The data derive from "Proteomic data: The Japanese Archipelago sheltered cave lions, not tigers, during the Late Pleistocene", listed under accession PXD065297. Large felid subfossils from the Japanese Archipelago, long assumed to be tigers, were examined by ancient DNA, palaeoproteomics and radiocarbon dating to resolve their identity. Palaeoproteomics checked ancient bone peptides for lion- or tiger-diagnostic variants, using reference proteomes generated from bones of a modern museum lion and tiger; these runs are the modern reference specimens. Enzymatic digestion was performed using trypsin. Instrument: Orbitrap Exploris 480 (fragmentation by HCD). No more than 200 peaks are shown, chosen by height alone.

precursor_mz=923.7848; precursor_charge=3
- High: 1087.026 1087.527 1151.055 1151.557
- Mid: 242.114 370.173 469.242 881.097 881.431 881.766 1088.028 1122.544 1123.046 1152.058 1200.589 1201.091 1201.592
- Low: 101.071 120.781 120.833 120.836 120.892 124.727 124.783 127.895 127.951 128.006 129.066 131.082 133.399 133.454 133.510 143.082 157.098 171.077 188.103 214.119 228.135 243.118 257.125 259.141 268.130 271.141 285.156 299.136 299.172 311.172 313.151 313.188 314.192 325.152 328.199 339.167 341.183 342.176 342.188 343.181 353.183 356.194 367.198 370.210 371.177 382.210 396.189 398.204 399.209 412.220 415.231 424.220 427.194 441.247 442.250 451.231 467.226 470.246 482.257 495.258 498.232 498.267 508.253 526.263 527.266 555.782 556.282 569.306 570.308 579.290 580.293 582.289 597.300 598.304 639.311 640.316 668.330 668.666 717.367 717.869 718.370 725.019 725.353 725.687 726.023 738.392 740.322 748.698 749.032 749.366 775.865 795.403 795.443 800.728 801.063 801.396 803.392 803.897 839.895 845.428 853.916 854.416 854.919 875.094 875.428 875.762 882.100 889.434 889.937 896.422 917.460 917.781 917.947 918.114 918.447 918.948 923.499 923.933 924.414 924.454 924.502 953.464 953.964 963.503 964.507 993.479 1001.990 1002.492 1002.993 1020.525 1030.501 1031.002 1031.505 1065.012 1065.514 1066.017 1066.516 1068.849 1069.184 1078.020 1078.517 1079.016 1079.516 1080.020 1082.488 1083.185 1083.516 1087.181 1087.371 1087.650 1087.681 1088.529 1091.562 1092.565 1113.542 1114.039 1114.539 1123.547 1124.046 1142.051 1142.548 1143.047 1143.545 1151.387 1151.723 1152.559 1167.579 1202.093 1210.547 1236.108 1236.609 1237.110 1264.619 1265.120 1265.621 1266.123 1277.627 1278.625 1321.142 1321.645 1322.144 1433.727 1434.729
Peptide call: GAP[Oxidation]GAVGAP[Oxidation]GPAGATGDRGEAGPAGPAGP[Oxidation]AGPR
Confidence: 25%
Could also be: GAP[Oxidation]GAVGAP[Oxidation]GPAGATGDRGEAGPAGPAGPAGP[Oxidation]R (confidence 25%); GAP[Oxidation]GAVGAP[Oxidation]GPAGATGDRGEAGPAGP[Oxidation]AGPAGPR (confidence 25%)
Localization is not certain.
Measured neutral mass: 2768.333 Da
Annotated peaks, assuming the first:
y8 738.392
y11 963.503
y11^2+ 482.257
y12 1020.525
y13 1091.562
y15 1277.627
y15^2+ 639.311
y16 1433.727
y16^2+ 717.367
y18^2+ 803.392
y19^2+ 853.916
y20^2+ 889.434
y21^2+ 917.947
y22^2+ 953.464
y23^2+ 1001.990
y24^2+ 1030.501
y25^2+ 1087.026
y26^2+ 1122.544
y27^2+ 1151.055
y28^2+ 1200.589
y29^2+ 1236.108
y30^2+ 1264.619
y31^2+ 1321.142
y31^3+ 881.097
b2 129.066
b3 242.114
b4 299.136
b5 370.173
b6 469.242
b7 526.263
b8 597.300
b20^2+ 839.895
b26^2+ 1065.012
y23-NH3^2+ 993.479
y25-H2O^2+ 1078.020
y25-NH3^2+ 1078.517
y26-H2O^2+ 1113.542
y27-H2O^2+ 1142.051
b6-H2O 451.231
b7-H2O 508.253
b8-H2O 579.290
a2 101.071
a3 214.119
a4 271.141
a5 342.176
a6 441.247
a7 498.267
a8 569.306
precursor-H2O^3+ 917.781
internal-P[Oxidation]G-CO 143.082
internal-VG 157.098
internal-P[Oxidation]G 171.077
internal-GAV 228.135
internal-P[Oxidation]GP 268.130
internal-GAVG 285.156
internal-AVGA 299.172
internal-AP[Oxidation]GA 313.151
internal-AP[Oxidation]GP 339.167
internal-P[Oxidation]GAV 341.183
internal-P[Oxidation]GPAG 396.189
internal-P[Oxidation]GAVG 398.204
internal-P[Oxidation]GPAGA 467.226
b3 isotope 243.118
internal-P[Oxidation]GAV isotope 342.188
a5 isotope 343.181
b5 isotope 371.177
internal-P[Oxidation]GAVG isotope 399.209
a6 isotope 442.250
b6 isotope 470.246
b7 isotope 527.266
a8 isotope 570.308
b8-H2O isotope 580.293
b8 isotope 598.304
y16^2+ isotope 717.869
y16^2+ 2nd isotope 718.370
y18^2+ isotope 803.897
y19^2+ isotope 854.416
y19^2+ 2nd isotope 854.919
y31^3+ isotope 881.431
y31^3+ 2nd isotope 881.766
y31^3+ 3rd isotope 882.100
y20^2+ isotope 889.937
precursor-H2O^3+ isotope 918.114
precursor-H2O^3+ 2nd isotope 918.447
y22^2+ isotope 953.964
y11 isotope 964.507
y23^2+ isotope 1002.492
y23^2+ 2nd isotope 1002.993
y24^2+ isotope 1031.002
y24^2+ 2nd isotope 1031.505
b26^2+ isotope 1065.514
b26^2+ 2nd isotope 1066.017
b26^2+ 3rd isotope 1066.516
y25-NH3^2+ isotope 1079.016
y25-NH3^2+ 2nd isotope 1079.516
y25-NH3^2+ 3rd isotope 1080.020
y25^2+ isotope 1087.527
y25^2+ 2nd isotope 1088.028
y25^2+ 3rd isotope 1088.529
y13 isotope 1092.565
y26-H2O^2+ isotope 1114.039
y26-H2O^2+ 2nd isotope 1114.539
y26^2+ isotope 1123.046
y26^2+ 2nd isotope 1123.547
y26^2+ 3rd isotope 1124.046
y27-H2O^2+ isotope 1142.548
y27-H2O^2+ 2nd isotope 1143.047
y27-H2O^2+ 3rd isotope 1143.545
y27^2+ isotope 1151.557
y27^2+ 2nd isotope 1152.058
y27^2+ 3rd isotope 1152.559
y28^2+ isotope 1201.091
y28^2+ 2nd isotope 1201.592
y28^2+ 3rd isotope 1202.093
y29^2+ isotope 1236.609
y29^2+ 2nd isotope 1237.110
y30^2+ isotope 1265.120
y30^2+ 2nd isotope 1265.621
y30^2+ 3rd isotope 1266.123
y15 isotope 1278.625
y31^2+ isotope 1321.645
y31^2+ 2nd isotope 1322.144
y16 isotope 1434.729